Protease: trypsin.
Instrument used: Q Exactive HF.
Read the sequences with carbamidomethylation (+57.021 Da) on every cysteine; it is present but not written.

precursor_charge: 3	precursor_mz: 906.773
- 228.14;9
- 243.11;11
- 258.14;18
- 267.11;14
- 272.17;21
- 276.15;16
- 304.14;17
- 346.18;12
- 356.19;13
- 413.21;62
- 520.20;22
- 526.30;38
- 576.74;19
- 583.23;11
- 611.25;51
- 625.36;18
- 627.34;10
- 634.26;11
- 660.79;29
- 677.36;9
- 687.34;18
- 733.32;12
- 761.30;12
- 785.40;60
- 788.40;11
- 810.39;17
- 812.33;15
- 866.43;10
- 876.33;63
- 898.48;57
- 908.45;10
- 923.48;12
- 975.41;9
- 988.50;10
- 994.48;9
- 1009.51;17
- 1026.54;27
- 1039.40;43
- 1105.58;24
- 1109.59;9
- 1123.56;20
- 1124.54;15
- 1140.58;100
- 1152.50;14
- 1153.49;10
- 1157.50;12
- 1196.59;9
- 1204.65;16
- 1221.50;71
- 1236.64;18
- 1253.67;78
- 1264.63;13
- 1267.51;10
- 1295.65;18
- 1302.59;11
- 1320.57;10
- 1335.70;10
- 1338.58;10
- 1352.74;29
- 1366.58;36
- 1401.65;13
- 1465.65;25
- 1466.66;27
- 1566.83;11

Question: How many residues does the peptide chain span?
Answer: 22 residues in total.

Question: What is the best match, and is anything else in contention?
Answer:
  RM(+15.99)PCAEDYLS(+27.99)VVLNQLCVLHEK (fairly high, 90%)

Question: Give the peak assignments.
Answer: 1140.58 y9 | 1253.67 y10 | 876.33 b7 | 413.21 y3 | 785.40 y6 | 898.48 y7 | 1039.40 b8 | 526.30 y4 | 1366.58 b11 | 1352.74 y11 | 1466.66 b12 iso1 | 1026.54 y8 | 1465.65 b12 | 520.20 b8++ | 1123.56 y9-NH3 | 576.74 b9++ | 1236.64 y10-NH3 | 258.14 y2-H2O | 625.36 y5 | 1009.51 y8-NH3 | 304.14 b2 | 276.15 y2 | 812.33 b7-CH4SO | 267.11 int. HE | 1401.65 b12-CH4SO | 356.19 int. LNQ | 761.30 b6 | 733.32 b12++ | 1566.83 y13 | 634.26 b10++ | 243.11 int. NQ | 627.34 y10++ | 1338.58 a11 | 1335.70 y11-NH3 | 1267.51 b10 | 228.14 int. LN

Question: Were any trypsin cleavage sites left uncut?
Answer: Missed after R1; count 1.